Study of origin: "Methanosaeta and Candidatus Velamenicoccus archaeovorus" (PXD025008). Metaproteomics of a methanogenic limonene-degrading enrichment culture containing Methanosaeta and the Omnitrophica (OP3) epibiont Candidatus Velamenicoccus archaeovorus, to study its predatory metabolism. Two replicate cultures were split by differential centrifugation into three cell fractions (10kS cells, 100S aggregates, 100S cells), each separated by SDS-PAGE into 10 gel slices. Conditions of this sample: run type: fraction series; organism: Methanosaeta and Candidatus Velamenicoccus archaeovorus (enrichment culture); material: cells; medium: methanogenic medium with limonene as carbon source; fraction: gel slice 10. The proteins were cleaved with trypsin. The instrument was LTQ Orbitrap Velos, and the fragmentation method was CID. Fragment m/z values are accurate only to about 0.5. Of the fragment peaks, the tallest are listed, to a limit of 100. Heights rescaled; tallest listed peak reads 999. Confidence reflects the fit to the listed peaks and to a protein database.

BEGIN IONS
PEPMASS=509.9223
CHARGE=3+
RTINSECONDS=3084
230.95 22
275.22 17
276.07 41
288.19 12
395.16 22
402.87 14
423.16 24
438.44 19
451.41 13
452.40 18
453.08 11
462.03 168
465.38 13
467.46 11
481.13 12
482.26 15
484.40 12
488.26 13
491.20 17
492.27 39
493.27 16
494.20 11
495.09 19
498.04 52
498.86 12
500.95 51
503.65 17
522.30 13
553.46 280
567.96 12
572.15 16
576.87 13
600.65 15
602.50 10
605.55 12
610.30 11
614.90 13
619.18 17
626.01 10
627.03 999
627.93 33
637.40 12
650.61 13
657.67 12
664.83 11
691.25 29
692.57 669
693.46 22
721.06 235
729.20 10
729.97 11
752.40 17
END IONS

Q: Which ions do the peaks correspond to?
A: y10++ (553.46) | y11++ +F (627.03) | y12++ +M (692.57) | y12+++ (462.03) | y13++ +G (721.06) | b3+ +SGM (276.07) | b4+ +F (423.16) | a4+ (395.16)

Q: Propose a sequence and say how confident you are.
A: SGMFVMALTDAEKK
Match confidence: 99%

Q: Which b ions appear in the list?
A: b3 and b4.

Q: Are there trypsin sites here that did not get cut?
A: Missed cleavages: 1; C-terminal to K13.

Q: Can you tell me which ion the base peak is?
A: For m/z 627.03, the assignment is y11++: the last 11 residues (FVMALTDAEKK), charge 2+.

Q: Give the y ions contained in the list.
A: y10, y11, y12 and y13.